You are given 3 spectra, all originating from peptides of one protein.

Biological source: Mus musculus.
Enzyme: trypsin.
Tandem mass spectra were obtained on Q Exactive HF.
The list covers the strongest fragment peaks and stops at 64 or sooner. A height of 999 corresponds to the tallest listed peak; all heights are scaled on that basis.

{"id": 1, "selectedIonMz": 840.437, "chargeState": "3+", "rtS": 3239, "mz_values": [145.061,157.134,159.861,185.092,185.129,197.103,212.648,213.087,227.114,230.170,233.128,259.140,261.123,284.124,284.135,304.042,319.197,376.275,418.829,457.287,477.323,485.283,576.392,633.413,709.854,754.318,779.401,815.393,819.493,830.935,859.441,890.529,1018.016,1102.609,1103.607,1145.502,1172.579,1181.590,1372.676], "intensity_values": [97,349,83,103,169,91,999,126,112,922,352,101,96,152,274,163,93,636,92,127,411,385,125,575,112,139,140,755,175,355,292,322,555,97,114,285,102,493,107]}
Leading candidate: IASGRPYNPSMSRPDAWGVTK(tmt)
How sure: very strong
Identified fragments: 145.061 is internal-SG | 157.134 is a2 | 185.092 is internal-PS | 185.129 is b2 | 213.087 is internal-PD | 230.170 is whole tag | 233.128 is internal-PY-28 | 261.123 is internal-PY | 284.124 is internal-PDA | 376.275 is y1 | 457.287 is a5 | 477.323 is y2 | 485.283 is b5 | 576.392 is y3 | 633.413 is y4 | 815.393 is b15^2+ | 819.493 is y5 | 830.935 is y13^2+ | 859.441 is b8 | 890.529 is y6 | 1018.016 is y16^2+ | 1102.609 is y8 | 1103.607 is y8 isotope

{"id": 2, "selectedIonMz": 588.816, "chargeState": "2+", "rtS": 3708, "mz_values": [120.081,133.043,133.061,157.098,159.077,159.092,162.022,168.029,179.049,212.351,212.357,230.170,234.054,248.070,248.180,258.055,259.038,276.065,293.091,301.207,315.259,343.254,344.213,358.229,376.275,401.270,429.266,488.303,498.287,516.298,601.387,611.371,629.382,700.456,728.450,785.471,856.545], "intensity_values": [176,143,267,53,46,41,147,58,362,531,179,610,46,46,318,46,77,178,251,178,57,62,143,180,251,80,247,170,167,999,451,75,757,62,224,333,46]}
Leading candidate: (tmt)-AGASIVGVNC(cam)
How sure: very strong
Identified fragments: 133.043 is imm(C(cam)) | 157.098 is internal-VG | 159.077 is internal-AS | 179.049 is y1 | 230.170 is whole tag | 276.065 is y2-17 | 293.091 is y2 | 301.207 is b1 | 358.229 is b2 | 401.270 is a3 | 429.266 is b3 | 488.303 is a4 | 498.287 is b4-18 | 516.298 is b4 | 601.387 is a5 | 611.371 is b5-18 | 629.382 is b5 | 700.456 is a6 | 728.450 is b6 | 785.471 is b7

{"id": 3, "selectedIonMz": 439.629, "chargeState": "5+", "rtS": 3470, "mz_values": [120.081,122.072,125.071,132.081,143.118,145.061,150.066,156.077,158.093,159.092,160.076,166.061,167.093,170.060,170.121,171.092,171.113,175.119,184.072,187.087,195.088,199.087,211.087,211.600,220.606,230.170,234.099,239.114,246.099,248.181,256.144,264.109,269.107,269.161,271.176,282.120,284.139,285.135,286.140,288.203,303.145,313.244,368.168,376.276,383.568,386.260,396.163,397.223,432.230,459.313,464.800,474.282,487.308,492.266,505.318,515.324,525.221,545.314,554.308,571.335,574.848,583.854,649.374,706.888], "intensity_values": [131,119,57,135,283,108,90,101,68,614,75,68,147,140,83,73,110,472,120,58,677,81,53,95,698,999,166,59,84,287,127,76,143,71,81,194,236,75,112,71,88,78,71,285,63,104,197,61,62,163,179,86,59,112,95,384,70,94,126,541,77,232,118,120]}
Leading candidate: HGSWGSGLDMHTK(tmt)PWIR
How sure: very strong
Identified fragments: 158.093 is y1-17 | 159.092 is imm(W) | 167.093 is a2 | 175.119 is y1 | 195.088 is b2 | 230.170 is whole tag | 264.109 is b3-18 | 271.176 is y2-17 | 282.120 is b3 | 286.140 is internal-GLD | 288.203 is y2 | 397.223 is internal-PWI | 464.800 is y5^2+ | 474.282 is y3 | 515.324 is y6^2+ | 525.221 is b5 | 554.308 is y4-17 | 571.335 is y4 | 574.848 is y7-18^2+ | 583.854 is y7^2+ | 649.374 is y8^2+ | 706.888 is y9^2+

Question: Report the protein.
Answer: Betaine--homocysteine S-methyltransferase 1 (Bhmt, O35490).

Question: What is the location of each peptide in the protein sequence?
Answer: AGASIVGVNC (208-217), HGSWGSGLDMHTKPWIR (328-344), IASGRPYNPSMSRPDAWGVTK (357-377).

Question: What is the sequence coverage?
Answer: Coverage by residue: 48 of 407 (12%).